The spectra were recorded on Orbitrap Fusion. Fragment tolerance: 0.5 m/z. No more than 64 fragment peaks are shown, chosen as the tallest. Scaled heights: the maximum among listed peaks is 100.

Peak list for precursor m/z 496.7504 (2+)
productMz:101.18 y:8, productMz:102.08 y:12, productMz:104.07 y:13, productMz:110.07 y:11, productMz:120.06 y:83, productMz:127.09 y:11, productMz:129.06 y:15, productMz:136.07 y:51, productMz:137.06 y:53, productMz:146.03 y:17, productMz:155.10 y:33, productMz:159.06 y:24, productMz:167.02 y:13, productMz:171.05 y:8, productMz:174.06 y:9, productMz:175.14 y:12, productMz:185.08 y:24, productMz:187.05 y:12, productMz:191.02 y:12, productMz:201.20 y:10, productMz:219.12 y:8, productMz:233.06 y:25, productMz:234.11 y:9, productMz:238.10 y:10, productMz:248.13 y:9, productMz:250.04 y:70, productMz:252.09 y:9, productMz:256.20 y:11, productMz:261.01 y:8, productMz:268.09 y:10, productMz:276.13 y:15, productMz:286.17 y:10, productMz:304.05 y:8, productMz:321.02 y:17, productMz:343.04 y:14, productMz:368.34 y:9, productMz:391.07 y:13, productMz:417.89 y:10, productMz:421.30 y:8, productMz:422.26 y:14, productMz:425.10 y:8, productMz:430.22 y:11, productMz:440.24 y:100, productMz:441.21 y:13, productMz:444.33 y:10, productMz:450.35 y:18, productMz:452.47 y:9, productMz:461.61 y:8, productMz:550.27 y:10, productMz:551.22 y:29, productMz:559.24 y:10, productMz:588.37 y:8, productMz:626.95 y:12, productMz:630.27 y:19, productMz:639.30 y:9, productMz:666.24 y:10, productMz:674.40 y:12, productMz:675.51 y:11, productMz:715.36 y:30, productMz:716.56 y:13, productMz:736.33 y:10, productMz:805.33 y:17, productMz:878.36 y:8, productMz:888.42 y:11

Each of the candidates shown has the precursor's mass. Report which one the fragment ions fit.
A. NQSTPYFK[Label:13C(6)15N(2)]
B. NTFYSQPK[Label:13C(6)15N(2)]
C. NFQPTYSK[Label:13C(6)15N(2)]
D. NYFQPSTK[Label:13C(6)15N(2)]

Answer: D
The counts of b and y ions that match are 2 for A, 5 for B, 3 for C and 7 for D.

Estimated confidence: very high
Annotation:
m/z 120.06: immonium F
m/z 136.07: immonium Y
m/z 137.06: y1-H2O
m/z 155.10: y1
m/z 238.10: y2-H2O
m/z 250.04: a2
m/z 256.20: y2
m/z 261.01: b2-NH3
m/z 343.04: y3
m/z 422.26: y4-H2O
m/z 425.10: b3
m/z 440.24: y4
m/z 441.21: y4 isotope
m/z 715.36: y6
m/z 878.36: y7